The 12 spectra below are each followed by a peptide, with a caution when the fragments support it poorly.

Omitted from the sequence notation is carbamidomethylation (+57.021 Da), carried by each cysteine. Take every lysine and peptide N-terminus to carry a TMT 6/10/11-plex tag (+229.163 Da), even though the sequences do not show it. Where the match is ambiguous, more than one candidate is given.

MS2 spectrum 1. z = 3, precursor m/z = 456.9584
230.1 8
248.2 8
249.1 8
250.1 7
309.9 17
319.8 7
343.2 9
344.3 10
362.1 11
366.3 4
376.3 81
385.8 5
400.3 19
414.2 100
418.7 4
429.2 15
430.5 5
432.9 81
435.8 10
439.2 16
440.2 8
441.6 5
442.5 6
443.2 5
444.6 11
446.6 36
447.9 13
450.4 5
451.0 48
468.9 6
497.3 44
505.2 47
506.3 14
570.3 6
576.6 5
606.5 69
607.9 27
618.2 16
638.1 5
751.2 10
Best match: HLSAILEK (90%)
Theoretical neutral mass: 1367.8542 Da
From protein: Golgb1 protein (Golgb1, B2RWW2)
Protein positions: 2475-2482
Measured neutral mass: 1367.853 Da
Assigned peaks: y3^2 (309.9), b4^2 (319.8), y4^2 (366.3), b5^2 or y1 (376.3), b6^2 (432.9), parent-H2O^3 (451.0), b7^2 (497.3), y2 (505.2), y2 iso1 (506.3), y3 (618.2), b4 (638.1), b5 (751.2)

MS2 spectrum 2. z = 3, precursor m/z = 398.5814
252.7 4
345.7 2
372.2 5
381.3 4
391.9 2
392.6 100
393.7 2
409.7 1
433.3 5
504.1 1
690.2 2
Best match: YVPTAGK (90%)
Theoretical neutral mass: 1192.7222 Da
Measured neutral mass: 1192.722 Da
Assigned peaks: y3^2 (252.7), b5-H2O^2 (372.2), b5^2 (381.3), parent-H2O^3 (392.6), y2 (433.3), b4 (690.2)

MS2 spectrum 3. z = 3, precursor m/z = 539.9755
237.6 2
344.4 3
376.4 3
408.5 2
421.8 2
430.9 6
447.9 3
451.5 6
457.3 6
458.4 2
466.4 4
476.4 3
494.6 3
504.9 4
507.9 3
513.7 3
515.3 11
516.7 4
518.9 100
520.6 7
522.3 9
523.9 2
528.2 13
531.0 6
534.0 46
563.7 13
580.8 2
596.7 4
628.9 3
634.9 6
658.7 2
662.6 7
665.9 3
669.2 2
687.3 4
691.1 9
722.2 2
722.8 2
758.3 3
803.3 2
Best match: SLSQNTATQGLLR (90%)
Theoretical neutral mass: 1616.9049 Da
From protein: Growth/differentiation factor 10 (Gdf10, P97737)
Protein positions: 172-184
Measured neutral mass: 1616.905 Da
Assigned peaks: y6^2 (344.4), b7^2 (466.4), parent-H2O^3 (534.0), b11^2 (665.9), y6 (687.3), y7 (758.3)

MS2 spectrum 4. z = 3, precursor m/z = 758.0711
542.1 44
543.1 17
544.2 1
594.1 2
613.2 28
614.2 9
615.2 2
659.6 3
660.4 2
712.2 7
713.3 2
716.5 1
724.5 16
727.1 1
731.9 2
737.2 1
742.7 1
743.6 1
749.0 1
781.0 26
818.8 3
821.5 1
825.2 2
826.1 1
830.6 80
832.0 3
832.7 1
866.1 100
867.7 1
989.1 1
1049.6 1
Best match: SALNSESASELELVAPAQAR (90%)
Theoretical neutral mass: 2271.1909 Da
From protein: PEX5-related protein (Pex5l, Q8C437)
Protein positions: 166-185
Measured neutral mass: 2271.191 Da
Assigned peaks: y5 (542.1), y5 iso1 (543.1), b10-H2O^2 (594.1), y6 (613.2), y6 iso1 (614.2), b11^2 (659.6), y7 (712.2), y7 iso1 (713.3), b12^2 (724.5), b13^2 (781.0), b14^2 (830.6), b15^2 (866.1)

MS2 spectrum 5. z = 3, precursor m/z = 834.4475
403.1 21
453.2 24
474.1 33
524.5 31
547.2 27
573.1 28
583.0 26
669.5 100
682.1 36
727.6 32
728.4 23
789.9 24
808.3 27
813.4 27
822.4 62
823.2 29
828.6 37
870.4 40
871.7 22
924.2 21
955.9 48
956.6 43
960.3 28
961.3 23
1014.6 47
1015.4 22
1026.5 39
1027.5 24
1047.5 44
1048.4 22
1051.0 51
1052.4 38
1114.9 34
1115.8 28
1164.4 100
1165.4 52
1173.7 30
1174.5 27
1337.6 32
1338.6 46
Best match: VLGANLYSPAFSQSTYVAEVR (90%)
Theoretical neutral mass: 2500.3165 Da
From protein: Protocadherin Fat 3 (Fat3, Q8BNA6)
Protein positions: 2485-2505
Measured neutral mass: 2500.321 Da
Assigned peaks: y3 (403.1), y4 (474.1), y5 (573.1), b11^2 (682.1), y13^2 (727.6), b13^2 (789.9), parent-H2O^3 (828.6), b16-H2O^2 (955.9), b7 (960.3), b17^2 (1014.6), b8 (1047.5), b8 iso1 (1048.4), y9 (1052.4), b19^2 (1114.9), b20^2 (1164.4)

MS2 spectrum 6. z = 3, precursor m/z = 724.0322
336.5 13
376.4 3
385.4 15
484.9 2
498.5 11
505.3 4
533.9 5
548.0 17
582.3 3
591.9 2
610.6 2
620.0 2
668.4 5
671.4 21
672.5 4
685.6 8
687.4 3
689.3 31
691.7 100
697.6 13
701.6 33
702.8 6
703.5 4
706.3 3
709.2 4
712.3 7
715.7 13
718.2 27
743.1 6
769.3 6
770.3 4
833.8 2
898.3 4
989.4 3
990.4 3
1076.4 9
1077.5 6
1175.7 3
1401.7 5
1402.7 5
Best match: TTRT[Phospho]PEVSGYTYEK (80%) / T[Phospho]TRTPEVSGYTYEK (10%) / TT[Phospho]RTPEVSGYTYEK (10%)
The fragments leave the site open.
From protein: Microtubule-associated protein 1B (Map1b, P14873)
Protein positions: 1959-1972
Measured neutral mass: 2169.075 Da
Assigned peaks for the leading candidate: b4-H3PO4^2 (336.5), b4^2 or y4^2 (385.4), b6^2 or b7-H3PO4^2 (498.5), y2 (505.3), b7^2 (548.0), b8-H2O^2 (582.3), b9^2 (620.0), y3 (668.4), b4-H3PO4 (671.4), b4-H3PO4 iso1 (672.5), parent-H3PO4^3 (691.7), y10^2 or b10^2 (701.6), parent-H2O^3 (718.2), y6 (989.4), y7 (1076.4), y8 (1175.7)

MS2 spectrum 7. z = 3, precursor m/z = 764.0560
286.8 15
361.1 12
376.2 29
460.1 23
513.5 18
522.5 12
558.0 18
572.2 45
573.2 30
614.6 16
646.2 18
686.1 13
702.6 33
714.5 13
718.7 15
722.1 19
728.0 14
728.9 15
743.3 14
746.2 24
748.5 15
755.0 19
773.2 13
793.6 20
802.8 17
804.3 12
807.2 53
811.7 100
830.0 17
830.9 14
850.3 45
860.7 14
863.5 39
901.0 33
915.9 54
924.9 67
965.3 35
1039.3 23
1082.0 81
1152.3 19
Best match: VNDSNCDQELLSLLVDAR (90%)
Theoretical neutral mass: 2289.1474 Da
From protein: Neuroblastoma amplified sequence (Nbas, E9Q411)
Protein positions: 2266-2283
Measured neutral mass: 2289.146 Da
Assigned peaks: y3 (361.1), y4 (460.1), b9^2 (646.2), y6 or y12^2 (686.1), b10^2 (702.6), y7 (773.2), b12^2 (802.8), b13-H2O^2 (850.3), b14^2 (915.9), y16^2 (924.9), b15^2 (965.3)

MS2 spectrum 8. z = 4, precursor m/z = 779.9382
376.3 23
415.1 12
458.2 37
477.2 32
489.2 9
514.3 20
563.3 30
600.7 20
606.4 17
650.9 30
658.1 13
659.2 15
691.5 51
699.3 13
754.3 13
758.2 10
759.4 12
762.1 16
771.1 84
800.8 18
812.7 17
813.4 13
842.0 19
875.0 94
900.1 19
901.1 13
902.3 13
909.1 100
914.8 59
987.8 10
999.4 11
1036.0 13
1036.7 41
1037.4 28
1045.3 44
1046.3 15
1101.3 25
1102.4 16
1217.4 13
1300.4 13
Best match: TQLWASEPGTPPVPTSLPSQNPILK (90%)
Theoretical neutral mass: 3115.7323 Da
From protein: Serrate RNA effector molecule homolog (Srrt, Q99MR6)
Protein positions: 534-558
Measured neutral mass: 3115.724 Da
Assigned peaks: y1 (376.3), y2 (489.2), y8^2 (563.3), b10^2 (650.9), y4 or b11^2 (699.3), y5 (813.4), y15-H2O^2 (900.1), y15^2 (909.1), b17-H2O^2 or y17^2 (987.8), y18^2 (1036.7), b18^2 (1045.3), y19^2 (1101.3)

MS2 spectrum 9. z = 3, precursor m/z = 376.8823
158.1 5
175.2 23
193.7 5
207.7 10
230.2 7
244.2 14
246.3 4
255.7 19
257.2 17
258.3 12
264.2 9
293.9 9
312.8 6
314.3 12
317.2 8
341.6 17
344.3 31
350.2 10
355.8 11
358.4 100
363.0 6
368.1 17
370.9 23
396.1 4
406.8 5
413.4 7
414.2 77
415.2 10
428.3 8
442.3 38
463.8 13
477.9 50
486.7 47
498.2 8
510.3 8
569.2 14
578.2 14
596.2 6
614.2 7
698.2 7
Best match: REAEPAAR (99%)
Theoretical neutral mass: 1127.6250 Da
From protein: Ubiquitin carboxyl-terminal hydrolase 39 (Usp39, Q3TIX9)
Protein positions: 52-59
Measured neutral mass: 1127.625 Da
Assigned peaks: y1-NH3 (158.1), y1 (175.2), b1^2 (193.7), y4^2 (207.7), y2 (246.3), b3^2 (293.9), y3 (317.2), b4^2 or a1 (358.4), parent-H2O^3 (370.9), b5^2 (406.8), y4 (414.2), y4 iso1 (415.2), b6^2 (442.3), b7^2 (477.9), b2-NH3 (498.2), b3-NH3 (569.2), y6-H2O (596.2), y6 (614.2)

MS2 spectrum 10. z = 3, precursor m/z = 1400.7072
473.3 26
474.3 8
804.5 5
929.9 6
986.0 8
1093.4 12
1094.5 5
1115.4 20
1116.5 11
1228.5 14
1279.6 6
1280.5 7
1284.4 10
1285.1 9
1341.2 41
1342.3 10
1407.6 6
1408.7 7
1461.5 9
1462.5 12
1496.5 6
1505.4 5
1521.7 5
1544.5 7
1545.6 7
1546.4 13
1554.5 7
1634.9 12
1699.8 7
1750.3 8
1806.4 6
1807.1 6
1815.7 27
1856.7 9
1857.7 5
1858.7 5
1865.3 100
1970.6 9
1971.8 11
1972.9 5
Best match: EERGEAVDEGEIAENLPEQEILIQSVCETMVPK (90%)
Theoretical neutral mass: 4199.1020 Da
From protein: Cytoplasmic dynein 1 heavy chain 1 (Dync1h1, Q9JHU4)
Protein positions: 2114-2146
Measured neutral mass: 4199.100 Da
Assigned peaks: y2 (473.3), y2 iso1 (474.3), y5 (804.5), b16^2 (986.0), y7 (1093.4), y7 iso1 (1094.5), b8 or y17^2 (1115.4), y9 (1279.6), b21^2 or b10-NH3 (1284.4), y20-NH3^2 or y20-H2O^2 (1285.1), y10 (1407.6), b24^2 (1461.5), b26^2 (1554.5), y29^2 (1750.3), y31^2 (1856.7), b16 (1970.6), b16 iso1 (1971.8)

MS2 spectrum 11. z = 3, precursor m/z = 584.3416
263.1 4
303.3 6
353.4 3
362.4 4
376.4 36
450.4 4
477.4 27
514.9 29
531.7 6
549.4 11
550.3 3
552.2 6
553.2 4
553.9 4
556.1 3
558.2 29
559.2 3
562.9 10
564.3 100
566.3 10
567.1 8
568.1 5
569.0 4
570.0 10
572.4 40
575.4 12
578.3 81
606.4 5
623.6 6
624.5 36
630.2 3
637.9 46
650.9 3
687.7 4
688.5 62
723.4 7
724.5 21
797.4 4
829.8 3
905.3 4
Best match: LASAQQAEVFTK (90%)
Theoretical neutral mass: 1750.0031 Da
From protein: Coiled-coil domain-containing protein 136 (Ccdc136, Q3TVA9)
Protein positions: 96-107
Measured neutral mass: 1750.003 Da
Assigned peaks: y4^2 (362.4), y1 (376.4), b7^2 (450.4), y2 (477.4), b8^2 (514.9), b9^2 (564.3), b4 (572.4), parent-H2O^3 (578.3), y3-H2O (606.4), y3 (624.5), b10^2 (637.9), b11^2 (688.5), y4 (723.4)

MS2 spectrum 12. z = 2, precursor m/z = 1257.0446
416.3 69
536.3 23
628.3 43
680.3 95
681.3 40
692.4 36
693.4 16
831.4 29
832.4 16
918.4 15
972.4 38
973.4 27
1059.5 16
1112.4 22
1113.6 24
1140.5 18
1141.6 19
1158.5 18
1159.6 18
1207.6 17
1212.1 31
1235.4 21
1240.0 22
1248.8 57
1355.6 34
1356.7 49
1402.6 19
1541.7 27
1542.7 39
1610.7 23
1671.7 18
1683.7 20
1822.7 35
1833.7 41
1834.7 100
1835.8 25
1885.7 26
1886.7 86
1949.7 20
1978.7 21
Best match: ADPDFECGWCQSPGQCTLR (60%)
Measured neutral mass: 2512.075 Da
Assigned peaks: b2 (416.3), b4 (628.3), y7 (831.4), y7 iso1 (832.4), y8 (918.4), parent-NH3^2 (1248.8), y15 (1885.7)

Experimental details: This sample is of Mus musculus origin. Digestion: trypsin. Fragmentation technique: CID. Fragment tolerance: 0.5 m/z.